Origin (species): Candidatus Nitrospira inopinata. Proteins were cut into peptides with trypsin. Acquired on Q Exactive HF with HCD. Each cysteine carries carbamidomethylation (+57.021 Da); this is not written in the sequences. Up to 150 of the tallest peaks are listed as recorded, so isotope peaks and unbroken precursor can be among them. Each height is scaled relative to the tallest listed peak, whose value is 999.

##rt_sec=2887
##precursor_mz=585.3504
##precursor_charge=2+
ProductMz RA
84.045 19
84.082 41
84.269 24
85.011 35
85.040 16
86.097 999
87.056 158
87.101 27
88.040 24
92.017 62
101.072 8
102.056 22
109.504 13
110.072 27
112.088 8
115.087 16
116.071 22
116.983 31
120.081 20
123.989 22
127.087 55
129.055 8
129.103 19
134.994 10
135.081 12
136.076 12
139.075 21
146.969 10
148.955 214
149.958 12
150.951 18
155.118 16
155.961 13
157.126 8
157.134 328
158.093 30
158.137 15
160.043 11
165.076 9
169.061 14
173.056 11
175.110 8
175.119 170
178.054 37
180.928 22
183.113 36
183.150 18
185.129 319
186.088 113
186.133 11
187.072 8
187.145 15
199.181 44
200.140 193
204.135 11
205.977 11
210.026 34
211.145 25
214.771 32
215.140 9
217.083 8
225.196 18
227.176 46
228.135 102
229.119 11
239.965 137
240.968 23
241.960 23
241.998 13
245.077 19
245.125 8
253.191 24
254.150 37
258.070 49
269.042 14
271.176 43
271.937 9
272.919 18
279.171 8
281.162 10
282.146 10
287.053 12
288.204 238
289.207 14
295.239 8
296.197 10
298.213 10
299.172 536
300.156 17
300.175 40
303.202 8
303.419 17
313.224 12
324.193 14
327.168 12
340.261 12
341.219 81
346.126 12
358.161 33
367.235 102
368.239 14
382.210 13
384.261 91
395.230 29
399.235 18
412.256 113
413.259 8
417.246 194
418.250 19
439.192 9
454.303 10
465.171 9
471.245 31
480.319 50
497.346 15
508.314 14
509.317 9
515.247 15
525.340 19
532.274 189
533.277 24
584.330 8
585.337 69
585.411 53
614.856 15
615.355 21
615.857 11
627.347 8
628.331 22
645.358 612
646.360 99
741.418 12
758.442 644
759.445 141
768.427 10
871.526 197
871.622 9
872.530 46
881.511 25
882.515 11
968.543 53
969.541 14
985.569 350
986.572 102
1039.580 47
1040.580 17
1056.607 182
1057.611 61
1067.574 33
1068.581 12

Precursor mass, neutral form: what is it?
It is 1168.686 Da, since (m/z − 1.00728) × 2 gives that value.

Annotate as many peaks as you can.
{"175.119": "y1 +R", "288.204": "y2 +I", "417.246": "y3 +E", "532.274": "y4 +D", "645.358": "y5 +L", "758.442": "y6 +L", "871.526": "y7 +L", "985.569": "y8 +N", "1056.607": "y9 +A", "185.129": "b2 +IA", "299.172": "b3 +N", "412.256": "b4 +L", "525.340": "b5 +L", "158.093": "y1-NH3", "399.235": "y3-H2O", "515.247": "y4-NH3", "627.347": "y5-H2O", "628.331": "y5-NH3", "741.418": "y6-NH3", "968.543": "y8-NH3", "1039.580": "y9-NH3", "281.162": "b3-H2O", "282.146": "b3-NH3", "395.230": "b4-NH3", "508.314": "b5-NH3", "157.134": "a2", "271.176": "a3", "384.261": "a4", "497.346": "a5", "186.088": "int(AN)", "199.181": "int(LL-CO)", "200.140": "int(NL-CO)", "217.083": "int(DE-CO)", "227.176": "int(LL)", "228.135": "int(NL)", "229.119": "int(LD)", "245.077": "int(DE)", "340.261": "int(LLL)", "341.219": "int(NLL)", "358.161": "int(LDE)", "454.303": "int(NLLL)", "471.245": "int(LLDE)", "84.045": "E-H2O immonium", "86.097": "L/I immonium", "87.056": "N immonium", "88.040": "D immonium", "102.056": "E immonium", "112.088": "R-NH3 immonium", "87.101": "L/I immonium iso1", "158.137": "a2 iso1", "186.133": "b2 iso1", "289.207": "y2 iso1", "300.175": "b3 iso1", "413.259": "b4 iso1", "418.250": "y3 iso1", "509.317": "b5-NH3 iso1", "533.277": "y4 iso1", "646.360": "y5 iso1", "759.445": "y6 iso1", "872.530": "y7 iso1", "969.541": "y8-NH3 iso1", "986.572": "y8 iso1", "1040.580": "y9-NH3 iso1", "1057.611": "y9 iso1"}

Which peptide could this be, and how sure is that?
1. IANLLLDEIR: very high, 99%

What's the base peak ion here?
The peak at m/z 86.097 is assigned to L/I immonium, which represents the immonium ion of leucine or isoleucine.

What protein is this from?
Chaperone protein DnaK (dnaK, A0A0S4KV16), residues 230 to 239.

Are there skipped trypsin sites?
Missed cleavages: none.

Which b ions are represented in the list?
b2, b3, b4 and b5.